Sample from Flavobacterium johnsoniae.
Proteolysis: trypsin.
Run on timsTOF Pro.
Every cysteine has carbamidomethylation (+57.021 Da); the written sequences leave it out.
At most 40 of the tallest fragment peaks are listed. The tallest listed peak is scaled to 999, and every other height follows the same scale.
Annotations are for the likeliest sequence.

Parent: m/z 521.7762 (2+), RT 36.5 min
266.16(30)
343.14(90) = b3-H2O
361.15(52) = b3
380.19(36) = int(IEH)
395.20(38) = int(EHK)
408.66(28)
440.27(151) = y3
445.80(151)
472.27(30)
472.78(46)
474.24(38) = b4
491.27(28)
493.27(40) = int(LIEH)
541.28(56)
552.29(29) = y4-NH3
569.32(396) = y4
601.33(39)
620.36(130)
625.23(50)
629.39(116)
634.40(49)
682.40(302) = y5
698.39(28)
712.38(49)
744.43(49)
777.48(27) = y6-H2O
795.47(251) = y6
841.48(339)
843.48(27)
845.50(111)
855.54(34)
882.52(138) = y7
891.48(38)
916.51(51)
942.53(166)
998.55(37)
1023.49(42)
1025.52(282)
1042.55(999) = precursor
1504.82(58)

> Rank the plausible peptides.
CSLIEHKR (almost certain, 99%)

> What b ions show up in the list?
b3 and b4.

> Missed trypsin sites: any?
1 missed: after K7.

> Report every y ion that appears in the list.
y3, y4, y5, y6 and y7.